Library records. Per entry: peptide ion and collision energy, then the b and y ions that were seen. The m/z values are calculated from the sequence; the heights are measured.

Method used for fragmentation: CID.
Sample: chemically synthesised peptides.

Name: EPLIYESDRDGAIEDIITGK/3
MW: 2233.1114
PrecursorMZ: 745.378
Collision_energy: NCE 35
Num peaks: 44
227.103 1 b2
266.179 1 y5^2
305.182 3 y3
340.187 1 b3
388.213 1 y7^2
418.266 2 y4
444.755 4 y8^2
453.271 1 b4
480.274 1 y9^2
531.350 4 y5
552.272 1 b9^2
566.298 1 y11^2
609.786 1 b10^2
616.334 1 b5
638.296 1 b11^2
644.349 3 y12^2
646.377 7 y6
673.815 2 b12^2
701.862 3 y13^2
730.357 2 b13^2
745.377 1 b6
745.378 1 y14^2
775.420 20 y7
794.878 1 b14^2
809.900 35 y15^2
832.409 1 b7
852.392 1 b15^2
888.504 11 y8
891.431 100 y16^2
908.934 1 b16^2
947.973 11 y17^2
959.541 3 y9
965.476 1 b17^2
1004.515 5 y18^2
1016.000 1 b18^2
1016.562 3 y10
1044.510 1 b19^2
1053.042 1 y19^2
1103.537 1 b9
1131.589 1 y11
1275.585 1 b11
1287.690 1 y12
1346.622 1 b12
1459.706 1 b13

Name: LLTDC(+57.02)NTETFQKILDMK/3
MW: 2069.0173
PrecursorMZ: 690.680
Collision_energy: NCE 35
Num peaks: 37
227.175 4 b2
278.153 12 y2
310.178 1 y5^2
328.223 1 b3
374.225 1 y6^2
393.180 1 y3
438.255 1 y7^2
443.250 1 b4
506.264 1 y4
511.789 1 y8^2
562.313 3 y9^2
603.281 1 b5
619.348 1 y5
677.358 1 y11^2
717.324 1 b6
726.345 1 b12^2
734.379 3 y12^2
747.443 1 y6
782.887 1 b13^2
814.395 10 y13^2
818.371 1 b7
839.429 5 b14^2
871.908 11 y14^2
875.502 1 y7
896.943 15 b15^2
922.432 100 y15^2
947.414 1 b8
962.463 1 b16^2
1022.570 1 y8
1048.462 1 b9
1123.618 1 y9
1195.530 1 b10
1252.661 1 y10
1323.589 1 b11
1353.708 1 y11
1451.683 1 b12
1467.751 1 y12

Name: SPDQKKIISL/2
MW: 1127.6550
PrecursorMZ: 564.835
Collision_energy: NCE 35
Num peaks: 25
185.092 6 b2
219.134 33 y2
287.202 1 y5^2
300.119 17 b3
332.218 6 y3
342.687 2 b6^2
351.250 1 y6^2
399.229 8 b7^2
415.279 23 y7^2
428.178 11 b4
445.302 2 y4
455.771 96 b8^2
472.792 100 y8^2
499.287 66 b9^2
521.319 32 y9^2
556.273 94 b5
573.397 10 y5
684.367 11 b6
701.492 17 y6
797.452 23 b7
829.551 24 y7
910.536 49 b8
944.578 11 y8
997.568 2 b9
1041.630 1 y9

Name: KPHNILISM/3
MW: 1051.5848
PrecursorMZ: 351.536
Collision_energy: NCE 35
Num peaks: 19
150.058 10 y1
182.111 1 b3^2
226.155 2 b2
237.090 4 y2
239.132 1 b4^2
295.674 1 b5^2
350.174 1 y3
363.214 1 b3
408.758 25 b7^2
414.226 1 y7^2
452.274 100 b8^2
462.752 1 y8^2
463.258 1 y4
477.257 1 b4
576.343 1 y5
590.341 1 b5
690.385 1 y6
703.425 1 b6
816.509 1 b7

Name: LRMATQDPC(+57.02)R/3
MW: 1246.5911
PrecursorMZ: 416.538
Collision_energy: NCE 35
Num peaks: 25
175.119 4 y1
201.120 2 b3^2
216.605 26 y3^2
270.192 6 b2
274.118 13 y4^2
287.163 6 b5^2
335.150 5 y2
338.148 17 y5^2
351.192 47 b6^2
388.671 7 y6^2
401.233 7 b3
408.705 68 b7^2
424.190 1 y7^2
432.202 64 y3
457.232 4 b8^2
472.270 6 b4
489.710 6 y8^2
537.247 6 b9^2
547.229 54 y4
567.761 100 y9^2
573.318 14 b5
675.288 5 y5
701.376 4 b6
776.336 1 y6
816.403 9 b7

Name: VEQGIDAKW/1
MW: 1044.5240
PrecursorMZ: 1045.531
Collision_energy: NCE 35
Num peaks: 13
333.192 11 y2
357.177 20 b3
404.229 38 y3
414.198 46 b4
519.256 26 y4
527.282 31 b5
632.340 6 y5
642.309 57 b6
689.362 26 y6
713.346 100 b7
817.420 24 y7
841.441 76 b8
946.463 8 y8

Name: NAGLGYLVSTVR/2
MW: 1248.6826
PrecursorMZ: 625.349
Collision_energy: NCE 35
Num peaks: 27
175.119 1 y1
186.087 6 b2
243.109 20 b3
274.187 4 y2
337.713 1 y6^2
356.193 21 b4
375.235 15 y3
413.214 5 b5
419.245 1 y7^2
447.756 1 y8^2
462.267 52 y4
504.298 2 y9^2
532.809 10 y10^2
561.336 35 y5
568.327 6 y11^2
576.278 13 b6
674.420 38 y6
689.362 11 b7
788.430 24 b8
837.483 25 y7
875.462 9 b9
894.504 100 y8
976.510 3 b10
1007.588 11 y9
1064.610 25 y10
1075.578 2 b11
1135.647 1 y11

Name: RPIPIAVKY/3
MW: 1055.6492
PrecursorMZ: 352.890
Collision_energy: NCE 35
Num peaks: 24
182.081 3 y1
184.126 1 b3^2
205.126 2 y3^2
232.653 67 b4^2
240.644 14 y4^2
254.161 50 b2
289.195 16 b5^2
297.186 1 y5^2
310.176 4 y2
324.713 32 b6^2
345.713 20 y6^2
367.245 35 b3
374.247 2 b7^2
402.255 100 y7^2
409.245 20 y3
438.295 3 b8^2
450.781 1 y8^2
464.298 8 b4
480.282 83 y4
577.382 10 b5
593.366 9 y5
648.419 1 b6
690.419 2 y6
747.488 1 b7

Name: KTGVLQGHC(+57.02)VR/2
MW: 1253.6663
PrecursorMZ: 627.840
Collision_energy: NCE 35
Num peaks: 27
175.119 1 y1
230.150 3 b2
250.166 1 b5^2
274.187 5 y2
287.171 1 b3
314.195 1 b6^2
378.682 3 y6^2
386.240 9 b4
411.235 1 b8^2
434.218 17 y3
435.224 8 y7^2
484.758 6 y8^2
491.250 2 b9^2
499.324 12 b5
513.269 30 y9^2
540.785 2 b10^2
563.793 100 y10^2
571.277 24 y4
684.404 5 b7
756.357 48 y6
821.463 9 b8
869.441 50 y7
968.509 4 y8
981.493 4 b9
1025.531 25 y9
1080.562 12 b10
1126.579 16 y10

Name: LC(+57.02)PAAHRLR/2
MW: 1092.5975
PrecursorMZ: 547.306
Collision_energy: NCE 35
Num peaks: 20
175.119 11 y1
274.122 14 b2
288.203 7 y2
291.185 1 y4^2
362.222 4 y6^2
371.175 3 b3
410.749 100 y7^2
442.212 4 b4
444.304 5 y3
460.250 3 b8^2
490.764 24 y8^2
513.249 9 b5
581.363 7 y4
650.308 3 b6
652.400 7 y5
723.437 4 y6
806.409 6 b7
820.490 30 y7
919.493 16 b8
980.521 1 y8

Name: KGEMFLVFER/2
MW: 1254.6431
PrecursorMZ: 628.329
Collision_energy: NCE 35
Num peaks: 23
175.119 1 y1
186.124 2 b2
297.141 5 b5^2
304.162 4 y2
315.166 5 b3
332.195 1 y5^2
403.217 1 b7^2
446.207 10 b4
451.230 30 y3
471.249 5 y7^2
535.771 2 y8^2
550.298 36 y4
564.281 2 y9^2
593.275 15 b5
663.382 44 y5
706.359 16 b6
805.428 21 b7
810.451 53 y6
941.491 37 y7
952.496 6 b8
1070.534 23 y8
1081.539 23 b9
1127.555 100 y9

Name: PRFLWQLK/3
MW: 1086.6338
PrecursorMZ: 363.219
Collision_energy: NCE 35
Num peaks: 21
127.584 1 b2^2
147.113 13 y1
201.118 8 b3^2
254.161 21 b2
257.660 19 b4^2
260.197 28 y2
287.671 20 y4^2
344.213 7 y5^2
350.700 100 b5^2
388.255 39 y3
401.230 49 b3
414.729 45 b6^2
417.747 8 y6^2
471.271 12 b7^2
495.798 33 y7^2
514.314 64 b4
574.335 90 y4
687.419 1 y5
700.393 9 b5
828.452 7 b6
834.487 1 y6

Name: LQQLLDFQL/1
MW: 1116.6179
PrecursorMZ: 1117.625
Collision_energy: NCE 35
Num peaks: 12
370.208 4 b3
407.229 4 y3
483.293 11 b4
522.256 1 y4
596.377 24 b5
635.340 9 y5
711.404 36 b6
748.424 17 y6
858.472 92 b7
876.483 27 y7
986.531 100 b8
1004.541 15 y8

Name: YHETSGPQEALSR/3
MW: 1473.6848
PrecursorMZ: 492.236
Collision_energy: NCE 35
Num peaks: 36
175.119 4 y1
188.121 1 y3^2
223.640 1 y4^2
262.151 29 y2
266.114 1 b4^2
288.161 3 y5^2
301.130 4 b2
338.140 2 b6^2
352.190 1 y6^2
375.235 74 y3
386.667 12 b7^2
400.717 27 y7^2
429.227 16 y8^2
430.172 6 b3
446.272 73 y4
450.696 63 b8^2
472.743 4 y9^2
515.217 100 b9^2
523.267 2 y10^2
531.220 6 b4
550.736 74 b10^2
575.315 77 y5
587.789 2 y11^2
607.278 47 b11^2
618.252 11 b5
650.794 15 b12^2
656.318 1 y12^2
675.273 36 b6
703.373 8 y6
772.326 2 b7
800.426 1 y7
857.448 1 y8
900.385 7 b8
944.480 1 y9
1029.427 1 b9
1100.464 1 b10